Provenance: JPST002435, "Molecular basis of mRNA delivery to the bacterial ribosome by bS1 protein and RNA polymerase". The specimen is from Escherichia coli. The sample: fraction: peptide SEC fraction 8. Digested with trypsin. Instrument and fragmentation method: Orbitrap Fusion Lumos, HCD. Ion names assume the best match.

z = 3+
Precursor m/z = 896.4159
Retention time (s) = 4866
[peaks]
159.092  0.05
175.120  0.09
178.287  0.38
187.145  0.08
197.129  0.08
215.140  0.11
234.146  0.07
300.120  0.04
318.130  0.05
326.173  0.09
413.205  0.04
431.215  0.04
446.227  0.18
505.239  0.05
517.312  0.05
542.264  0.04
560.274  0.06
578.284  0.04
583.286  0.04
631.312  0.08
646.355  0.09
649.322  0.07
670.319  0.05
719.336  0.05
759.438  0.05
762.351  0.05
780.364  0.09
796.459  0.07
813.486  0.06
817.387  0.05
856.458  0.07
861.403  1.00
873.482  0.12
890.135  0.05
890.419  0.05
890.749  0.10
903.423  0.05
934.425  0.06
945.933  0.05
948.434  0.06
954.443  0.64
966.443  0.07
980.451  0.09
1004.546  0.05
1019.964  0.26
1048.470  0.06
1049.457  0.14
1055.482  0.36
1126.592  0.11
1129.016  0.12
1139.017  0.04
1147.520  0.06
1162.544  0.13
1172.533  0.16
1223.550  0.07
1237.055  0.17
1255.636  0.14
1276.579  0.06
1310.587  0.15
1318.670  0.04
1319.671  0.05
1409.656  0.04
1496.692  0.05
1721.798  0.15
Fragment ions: [(159.092, "imm(W)"), (187.145, "a2"), (197.129, "b2-H2O"), (215.140, "b2"), (234.146, "y2"), (300.120, "int. PDS"), (318.130, "int. MW"), (326.173, "b3-H2O"), (413.205, "b4-H2O"), (431.215, "b4"), (446.227, "y4"), (560.274, "b5-H2O"), (578.284, "b5"), (583.286, "y5"), (631.312, "b6-H2O"), (649.322, "b6"), (670.319, "y6"), (762.351, "b7-H2O"), (780.364, "b7"), (817.387, "y7"), (861.403, "y16 2+"), (890.419, "parent-H2O 3+"), (890.749, "parent-NH3 3+"), (945.933, "y17-NH3 2+"), (948.434, "b8-H2O"), (954.443, "y17 2+"), (966.443, "b8"), (980.451, "y8"), (1019.964, "y18 2+"), (1055.482, "y19 2+"), (1129.016, "y20 2+"), (1172.533, "y21 2+"), (1223.550, "y10"), (1237.055, "y22 2+"), (1310.587, "y11"), (1409.656, "y12"), (1496.692, "y13"), (1721.798, "y16")]
Likeliest peptide: LTESFAMWPGASVSGWYFSHPDSK
How sure: 99%
Modified residues: none; Calculated monoisotopic mass: 2686.2162 Da; Precursor mass error: +3.6 ppm; Share of listed intensity explained: 69%; Cleavages seen: 17 of 23; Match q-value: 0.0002; From protein: Methionine synthase (metH, P13009); Protein positions: 1165-1188